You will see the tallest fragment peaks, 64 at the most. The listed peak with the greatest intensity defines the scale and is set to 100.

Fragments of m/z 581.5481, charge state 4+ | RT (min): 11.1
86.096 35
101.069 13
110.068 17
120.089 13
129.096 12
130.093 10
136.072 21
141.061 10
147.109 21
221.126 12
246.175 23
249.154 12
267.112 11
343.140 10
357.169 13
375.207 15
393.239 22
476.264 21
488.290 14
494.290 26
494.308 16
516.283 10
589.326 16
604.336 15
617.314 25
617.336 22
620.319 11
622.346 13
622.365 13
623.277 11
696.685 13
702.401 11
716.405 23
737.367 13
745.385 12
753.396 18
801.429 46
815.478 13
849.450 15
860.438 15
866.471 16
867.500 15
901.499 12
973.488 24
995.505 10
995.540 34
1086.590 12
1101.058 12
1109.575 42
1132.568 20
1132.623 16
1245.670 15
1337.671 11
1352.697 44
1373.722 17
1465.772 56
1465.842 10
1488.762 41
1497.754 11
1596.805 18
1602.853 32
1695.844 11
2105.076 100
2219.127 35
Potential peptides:
#1 (cam)-LYGMVTLDQIHEIMQTFVK, probability 65%
#2 LYGM(cam)VTLDQIHEIMQTFVK, probability 5%
#3 another sequence or form, probability 30%
The peaks do not settle the modification site.
Matched peaks, assuming the first: 86.096 imm L/I, 110.068 imm H, 494.290 y4, 604.336 y5-H2O, 622.365 y5, 753.396 y6, 801.429 y13++, 849.450 y7-NH3, 866.471 y7, 995.505 y17++, 995.540 y8, 1132.568 y9, 1245.670 y10, 1373.722 y11, 1488.762 y12

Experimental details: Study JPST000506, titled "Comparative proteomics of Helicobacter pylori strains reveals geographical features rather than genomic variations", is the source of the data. Sample conditions: organism: Helicobacter pylori. Proteins were subjected to digestion with trypsin.